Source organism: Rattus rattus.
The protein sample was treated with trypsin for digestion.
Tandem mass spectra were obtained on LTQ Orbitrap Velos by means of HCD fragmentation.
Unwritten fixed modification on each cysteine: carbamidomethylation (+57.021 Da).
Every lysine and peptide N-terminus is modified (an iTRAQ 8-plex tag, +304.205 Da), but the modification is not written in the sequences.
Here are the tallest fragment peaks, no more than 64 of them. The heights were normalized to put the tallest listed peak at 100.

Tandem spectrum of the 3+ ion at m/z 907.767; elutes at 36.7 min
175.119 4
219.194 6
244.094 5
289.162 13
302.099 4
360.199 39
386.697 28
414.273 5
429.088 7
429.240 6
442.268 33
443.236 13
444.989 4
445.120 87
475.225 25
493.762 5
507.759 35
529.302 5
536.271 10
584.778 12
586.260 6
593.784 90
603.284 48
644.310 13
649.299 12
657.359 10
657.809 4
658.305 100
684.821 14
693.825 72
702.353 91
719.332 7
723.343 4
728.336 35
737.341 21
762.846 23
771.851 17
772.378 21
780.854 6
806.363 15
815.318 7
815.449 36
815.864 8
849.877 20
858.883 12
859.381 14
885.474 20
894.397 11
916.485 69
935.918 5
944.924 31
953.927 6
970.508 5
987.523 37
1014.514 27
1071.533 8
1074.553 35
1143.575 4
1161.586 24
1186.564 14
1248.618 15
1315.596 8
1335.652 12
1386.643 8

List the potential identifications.
* HSQDLEGDEASSSSATIVQDAGGR	0.99

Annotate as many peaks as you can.
y1 +R	175.119
y3 +GG	289.162
y4 +A	360.199
y5 +D	475.225
y6 +Q	603.284
y7 +V	702.353
y9 +TI	916.485
y10 +A	987.523
y11 +S	1074.553
y12 +S	1161.586
y13 +S	1248.618
y14 +S	1335.652
b1 +H	442.268
b2 +S	529.302
b3 +Q	657.359
b4 +D	772.378
b4(2+)	386.697
b5 +L	885.474
b5(2+)	443.236
b6 +E	1014.514
b6(2+)	507.759
b7 +G	1071.533
b7(2+)	536.271
b8 +D	1186.564
b8(2+)	593.784
b9 +E	1315.596
b9(2+)	658.305
b10 +A	1386.643
b10(2+)	693.825
b11(2+) +S	737.341
b12(2+) +S	780.854
b16(2+)	953.927
y6-NH3	586.260
y12-H2O	1143.575
b8-H2O(2+)	584.778
b9-H2O(2+)	649.299
b10-H2O(2+)	684.821
b11-H2O(2+)	728.336
b12-H2O(2+)	771.851
b13-NH3(2+)	815.864
b14-H2O(2+)	858.883
b14-NH3(2+)	859.381
b15-H2O(2+)	894.397
b16-H2O(2+)	944.924
a1	414.273
internal QD	244.094
internal EGD	302.099

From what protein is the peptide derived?
Nesprin-2 (Syne2, A0A8I5ZNW6, Rattus norvegicus), residues 4143 to 4166.

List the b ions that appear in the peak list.
b1, b2, b3, b4, b5, b6, b7, b8, b9, b10, b11, b12 and b16.

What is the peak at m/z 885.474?
m/z 885.474: b5, the first 5 residues (HSQDL), charge 1+.

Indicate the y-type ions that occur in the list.
y1, y3, y4, y5, y6, y7, y9, y10, y11, y12, y13 and y14.